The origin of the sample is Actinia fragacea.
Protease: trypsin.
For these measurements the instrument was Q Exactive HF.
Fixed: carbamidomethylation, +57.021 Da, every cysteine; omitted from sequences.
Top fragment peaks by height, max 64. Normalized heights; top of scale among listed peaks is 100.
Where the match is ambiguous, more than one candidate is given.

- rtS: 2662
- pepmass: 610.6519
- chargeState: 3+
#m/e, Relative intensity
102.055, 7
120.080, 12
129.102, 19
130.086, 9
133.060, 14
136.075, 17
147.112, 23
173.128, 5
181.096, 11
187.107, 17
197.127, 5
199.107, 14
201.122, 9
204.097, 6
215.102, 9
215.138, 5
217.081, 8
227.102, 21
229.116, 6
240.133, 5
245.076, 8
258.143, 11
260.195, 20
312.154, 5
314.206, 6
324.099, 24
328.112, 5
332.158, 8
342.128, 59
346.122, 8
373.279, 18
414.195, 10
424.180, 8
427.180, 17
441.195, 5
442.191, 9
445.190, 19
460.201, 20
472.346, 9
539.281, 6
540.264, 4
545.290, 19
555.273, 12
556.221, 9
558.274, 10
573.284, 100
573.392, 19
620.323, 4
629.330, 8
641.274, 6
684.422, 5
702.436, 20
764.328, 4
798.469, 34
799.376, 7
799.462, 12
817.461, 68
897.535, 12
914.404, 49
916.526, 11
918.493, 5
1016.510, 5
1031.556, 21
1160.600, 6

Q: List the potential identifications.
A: KESDIPEDVDETVIIK - near certain, 99%

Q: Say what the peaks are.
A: y1 at 147.112, y2 at 260.195, y3 at 373.279, y4 at 472.346, y5 at 573.392, y6 at 702.436, y7 at 817.461, y8 at 916.526, y9 at 1031.556, y10 at 1160.600, y11++ at 629.330, b2 at 258.143, b4 at 460.201, b5 at 573.284, b7 at 799.376, b8 at 914.404, y1-H2O at 129.102, y1-NH3 at 130.086, y6-H2O at 684.422, y11-H2O++ at 620.323, b2-H2O at 240.133, b4-H2O at 442.191, b5-H2O at 555.273, a5 at 545.290, internal-TV-CO at 173.128, internal-DV-CO at 187.107, internal-PE-CO at 199.107, internal-TV at 201.122, internal-DV at 215.102, internal-ES at 217.081, internal-PE at 227.102, internal-DI at 229.116, internal-ED at 245.076, internal-TVI at 314.206, internal-DET-H2O at 328.112, internal-PED at 342.128, internal-DET at 346.122, internal-PEDV at 441.195, internal-ESDI at 445.190, internal-PEDVD at 556.221, immonium E at 102.055

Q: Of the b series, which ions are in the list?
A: b2, b4, b5, b7 and b8.

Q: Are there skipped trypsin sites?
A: 1, namely after K1.